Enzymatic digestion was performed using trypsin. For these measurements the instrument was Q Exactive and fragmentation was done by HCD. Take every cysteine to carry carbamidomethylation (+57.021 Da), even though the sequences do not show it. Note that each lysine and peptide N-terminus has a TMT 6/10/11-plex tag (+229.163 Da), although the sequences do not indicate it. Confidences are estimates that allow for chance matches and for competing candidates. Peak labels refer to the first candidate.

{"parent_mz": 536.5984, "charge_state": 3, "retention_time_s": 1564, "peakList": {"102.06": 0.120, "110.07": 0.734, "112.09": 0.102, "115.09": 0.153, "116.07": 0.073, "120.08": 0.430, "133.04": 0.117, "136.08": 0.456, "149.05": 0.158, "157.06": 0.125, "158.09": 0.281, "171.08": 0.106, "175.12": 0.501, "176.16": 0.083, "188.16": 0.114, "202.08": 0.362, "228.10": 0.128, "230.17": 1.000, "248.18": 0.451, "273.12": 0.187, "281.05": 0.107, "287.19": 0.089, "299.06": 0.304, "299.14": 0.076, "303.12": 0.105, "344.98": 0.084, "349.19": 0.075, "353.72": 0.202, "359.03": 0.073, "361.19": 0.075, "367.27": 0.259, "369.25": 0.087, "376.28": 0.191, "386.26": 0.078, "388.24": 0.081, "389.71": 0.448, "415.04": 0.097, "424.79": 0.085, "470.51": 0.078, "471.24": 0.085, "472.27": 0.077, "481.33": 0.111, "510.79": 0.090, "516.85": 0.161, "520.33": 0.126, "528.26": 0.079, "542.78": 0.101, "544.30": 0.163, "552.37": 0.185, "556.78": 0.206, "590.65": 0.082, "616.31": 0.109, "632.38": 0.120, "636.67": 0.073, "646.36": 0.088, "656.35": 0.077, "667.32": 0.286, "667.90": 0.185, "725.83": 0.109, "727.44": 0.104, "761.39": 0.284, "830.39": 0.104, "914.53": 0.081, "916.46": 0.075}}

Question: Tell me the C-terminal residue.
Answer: Arginine, symbol R.

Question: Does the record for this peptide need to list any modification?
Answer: No reportable modification.

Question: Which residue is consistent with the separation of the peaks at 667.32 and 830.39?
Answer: Taking the difference yields 163.07, in agreement with tyrosine (Y), residue mass 163.06.

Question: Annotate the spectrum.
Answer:
  112.09 imm R-NH3
  120.08 imm F
  136.08 imm Y
  158.09 y1-NH3
  175.12 y1
  230.17 intact tag
  349.19 y3
  389.71 b5(2+)
  471.24 b6(2+)
  528.26 b8(2+)
  556.78 b9(2+)
  646.36 b4-NH3
  667.32 y7
  761.39 b5-NH3
  830.39 y8

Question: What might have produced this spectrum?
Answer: RYGGDYGGGFSSR
Confidence in the match: 0.90
Runners-up: none